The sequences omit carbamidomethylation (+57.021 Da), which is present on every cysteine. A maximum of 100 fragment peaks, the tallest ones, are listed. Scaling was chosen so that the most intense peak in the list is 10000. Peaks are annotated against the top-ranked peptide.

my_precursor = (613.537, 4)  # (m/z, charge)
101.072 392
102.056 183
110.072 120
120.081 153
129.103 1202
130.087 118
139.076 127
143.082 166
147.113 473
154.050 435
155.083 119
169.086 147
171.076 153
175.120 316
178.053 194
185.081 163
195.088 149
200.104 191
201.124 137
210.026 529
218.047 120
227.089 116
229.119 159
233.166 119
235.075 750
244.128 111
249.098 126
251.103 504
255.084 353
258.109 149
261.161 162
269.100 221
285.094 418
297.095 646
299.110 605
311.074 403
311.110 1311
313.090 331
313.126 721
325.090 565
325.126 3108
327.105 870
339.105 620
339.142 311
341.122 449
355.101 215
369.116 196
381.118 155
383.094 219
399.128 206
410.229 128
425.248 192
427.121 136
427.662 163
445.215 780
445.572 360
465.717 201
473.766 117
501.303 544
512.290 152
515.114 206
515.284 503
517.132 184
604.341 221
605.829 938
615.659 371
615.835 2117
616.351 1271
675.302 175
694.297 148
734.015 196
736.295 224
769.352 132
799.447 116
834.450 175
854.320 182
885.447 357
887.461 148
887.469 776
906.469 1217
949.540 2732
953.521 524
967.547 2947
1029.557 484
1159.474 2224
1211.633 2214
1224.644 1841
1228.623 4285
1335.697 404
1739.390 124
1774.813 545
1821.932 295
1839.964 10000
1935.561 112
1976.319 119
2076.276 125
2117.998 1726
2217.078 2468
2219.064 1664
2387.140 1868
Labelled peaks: 147.11 is y1 +K; 675.30 is y11^2; 1774.81 is y15; 2118.00 is y18 +NTK; 2217.08 is y19 +V; 235.08 is b2 +SM(ox); 129.10 is y1-H2O; 130.09 is y1-NH3; 171.08 is b2-CH4SO; 101.07 is immonium Q; 102.06 is immonium E
Candidates:
1. SM(ox)VNTKPEKAEEDSEEAREQK, probable, 90%
Mods: oxidation on M2; Elemental formula: C98H163N29O42S; Theoretical neutral mass: 2450.1231 Da; Share of listed intensity explained: 12%; Bond coverage: 5 of 20; Organism: Mus musculus; Precursor neutral mass: 2450.119 Da

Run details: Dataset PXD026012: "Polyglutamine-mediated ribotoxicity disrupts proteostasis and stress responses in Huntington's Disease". The study's record names Homo sapiens and Mus musculus. Sample details: method: HCD, Orbitrap MS/MS peak list (MaxQuant). Cleavage enzyme: trypsin. Where isotope peaks gave a fragment's charge, it was converted to its singly charged m/z.